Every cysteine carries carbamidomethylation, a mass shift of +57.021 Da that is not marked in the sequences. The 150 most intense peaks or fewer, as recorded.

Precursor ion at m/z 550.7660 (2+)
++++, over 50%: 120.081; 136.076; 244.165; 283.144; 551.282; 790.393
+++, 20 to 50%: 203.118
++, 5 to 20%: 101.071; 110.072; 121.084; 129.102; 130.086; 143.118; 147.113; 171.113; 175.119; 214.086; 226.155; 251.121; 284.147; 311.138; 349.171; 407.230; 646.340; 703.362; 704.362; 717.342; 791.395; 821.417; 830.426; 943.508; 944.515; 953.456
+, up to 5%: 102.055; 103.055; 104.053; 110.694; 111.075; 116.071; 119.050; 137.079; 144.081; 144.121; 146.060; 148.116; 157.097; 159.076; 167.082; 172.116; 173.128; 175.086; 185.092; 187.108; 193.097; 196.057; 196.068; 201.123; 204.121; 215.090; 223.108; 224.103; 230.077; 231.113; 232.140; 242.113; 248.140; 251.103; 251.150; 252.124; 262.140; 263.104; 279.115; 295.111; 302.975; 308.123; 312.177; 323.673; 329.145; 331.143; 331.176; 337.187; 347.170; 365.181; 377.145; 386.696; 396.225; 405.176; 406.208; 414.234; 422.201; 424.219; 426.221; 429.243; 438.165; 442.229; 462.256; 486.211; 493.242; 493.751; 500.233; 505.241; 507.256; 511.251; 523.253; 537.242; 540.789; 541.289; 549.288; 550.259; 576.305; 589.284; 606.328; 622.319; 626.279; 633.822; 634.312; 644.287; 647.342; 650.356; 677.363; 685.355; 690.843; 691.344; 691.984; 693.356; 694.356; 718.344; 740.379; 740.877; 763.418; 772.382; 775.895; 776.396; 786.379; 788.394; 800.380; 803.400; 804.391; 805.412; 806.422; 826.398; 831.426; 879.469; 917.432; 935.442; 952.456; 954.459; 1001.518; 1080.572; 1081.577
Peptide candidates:
1) FYSGPSLSDK (confident)
Modifications: none | Theoretical neutral mass: 1099.5186 Da | Explained intensity: 49% | Cleavages seen: 8 of 9 | Protein match: Phosphatidylinositol-glycan-specific phospholipase D (GPLD1, P80108) | Species: Homo sapiens | Precursor neutral mass: 1099.517 Da
Annotation:
y1 147.113
y2 262.140
y3 349.171
y4 462.256
y6 646.340
y6 2+ 323.673
y7 703.362
y8 790.393
y9 953.456
b2 311.138
y1-H2O 129.102
y1-NH3 130.086
y7-H2O 685.355
y8-H2O 772.382
y8-H2O 2+ 386.696
y9-H2O 935.442
a2 283.144
internal-PS-CO 157.097
internal-PS-H2O 167.082
internal-SL-CO 173.128
internal-PS 185.092
internal-SL 201.123
internal-YS-CO 223.108
internal-SGP-H2O 224.103
internal-SGP 242.113
internal-YS 251.103
internal-YSG 308.123
internal-SGPS 329.145
internal-YSGP 405.176
internal-PSLSD 500.233
imm. F 120.081
imm. Y 136.076
imm. F isotope 121.084
imm. Y isotope 137.079
y1 isotope 148.116
a2 isotope 284.147
y6 isotope 647.342
y7 isotope 704.362
y8 isotope 791.395
y9 isotope 954.459

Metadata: Organism of origin: Homo sapiens. Conditions of this sample: extract: depleted plasma, basic reversed-phase peptide fraction; fraction: 8. MS2 fragmentation method: HCD.